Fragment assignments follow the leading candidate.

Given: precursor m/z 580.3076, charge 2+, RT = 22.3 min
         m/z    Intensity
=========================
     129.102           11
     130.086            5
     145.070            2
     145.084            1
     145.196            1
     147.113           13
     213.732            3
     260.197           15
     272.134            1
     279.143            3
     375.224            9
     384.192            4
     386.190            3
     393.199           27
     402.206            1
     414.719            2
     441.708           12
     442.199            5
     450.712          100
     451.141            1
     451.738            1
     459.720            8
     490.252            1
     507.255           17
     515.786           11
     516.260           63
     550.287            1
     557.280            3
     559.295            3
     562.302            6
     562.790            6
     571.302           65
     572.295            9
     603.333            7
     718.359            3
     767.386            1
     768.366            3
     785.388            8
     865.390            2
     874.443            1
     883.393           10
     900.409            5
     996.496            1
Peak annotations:
y1	147.113
y2	260.197
y3	375.224
y4	490.252
y5	603.333
y6	718.359
y8^2+	515.786
b4	557.280
b4^2+	279.143
b6	785.388
b6^2+	393.199
b7	900.409
b7^2+	450.712
b8^2+	507.255
y1-H2O	129.102
y1-NH3	130.086
b6-H2O	767.386
b6-NH3	768.366
b6-H2O^2+	384.192
b7-NH3	883.393
b7-H2O^2+	441.708
b7-NH3^2+	442.199
precursor-H2O^2+	571.302
int. RD	272.134
Putative peptide: ERRDLDDLK (confidence 0.99)
Modified residues: none; Theoretical neutral mass: 1158.5993 Da; Precursor mass error: +1.2 ppm; Intensity explained: 74%; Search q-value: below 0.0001; Source protein: Sodium/potassium-transporting ATPase subunit alpha-3 (Atp1a3, Q6PIC6); Taxon: Mus musculus; Order not shown by the fragments: none

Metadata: Derived from Mus musculus. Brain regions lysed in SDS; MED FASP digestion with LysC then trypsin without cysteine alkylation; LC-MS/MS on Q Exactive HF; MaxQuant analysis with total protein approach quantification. Proteolytic enzyme: trypsin. Fragmentation was carried out by HCD, with Q Exactive HF as the instrument.